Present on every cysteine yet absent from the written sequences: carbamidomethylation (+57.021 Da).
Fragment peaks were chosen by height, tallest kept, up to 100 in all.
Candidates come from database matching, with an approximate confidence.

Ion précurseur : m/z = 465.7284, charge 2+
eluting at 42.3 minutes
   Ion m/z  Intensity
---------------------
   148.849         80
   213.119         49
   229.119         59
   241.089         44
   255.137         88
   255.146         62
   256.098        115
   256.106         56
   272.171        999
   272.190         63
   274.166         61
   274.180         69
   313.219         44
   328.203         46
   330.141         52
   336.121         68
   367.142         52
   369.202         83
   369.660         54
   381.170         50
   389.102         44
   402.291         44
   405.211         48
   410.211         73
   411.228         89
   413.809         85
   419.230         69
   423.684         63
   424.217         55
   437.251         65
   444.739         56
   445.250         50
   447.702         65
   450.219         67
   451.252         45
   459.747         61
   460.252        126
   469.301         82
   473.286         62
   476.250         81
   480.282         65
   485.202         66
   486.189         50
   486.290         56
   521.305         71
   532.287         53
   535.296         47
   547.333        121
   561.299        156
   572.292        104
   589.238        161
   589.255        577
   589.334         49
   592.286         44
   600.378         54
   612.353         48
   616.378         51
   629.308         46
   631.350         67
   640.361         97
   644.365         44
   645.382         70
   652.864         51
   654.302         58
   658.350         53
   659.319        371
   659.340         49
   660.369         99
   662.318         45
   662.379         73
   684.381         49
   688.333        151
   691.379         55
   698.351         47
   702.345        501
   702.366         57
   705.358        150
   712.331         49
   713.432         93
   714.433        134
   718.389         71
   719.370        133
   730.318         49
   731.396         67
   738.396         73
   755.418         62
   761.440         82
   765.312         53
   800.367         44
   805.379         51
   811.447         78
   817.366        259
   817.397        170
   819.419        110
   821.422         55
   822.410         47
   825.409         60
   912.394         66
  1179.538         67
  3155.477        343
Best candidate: IDISDDPR (very high, 98%)
Mods: none
Molecular formula: C38H63N11O16
Monoisotopic mass: 929.4454 Da
Share of listed intensity explained: 27%
Backbone bonds with an ion: 4 of 7
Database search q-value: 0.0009
Organism: Schizosaccharomyces pombe
Observed mass: 929.442 Da
Order taken from the database: S4-D6, P7-R8
Fragment annotation: 229.119 -> b2, 255.146 -> y2-17, 272.171 -> y2, 411.228 -> b4-18, 485.202 -> y4-17, 589.255 -> y5, 702.345 -> y6, 817.366 -> y7

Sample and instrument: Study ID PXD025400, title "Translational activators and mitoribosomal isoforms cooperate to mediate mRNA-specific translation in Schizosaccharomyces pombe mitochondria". Source organism: Schizosaccharomyces pombe 927. Sample conditions: material: mitochondria; extract: anti-cMyc immunoprecipitate. The digesting enzyme was trypsin. The instrument used was timsTOF Pro.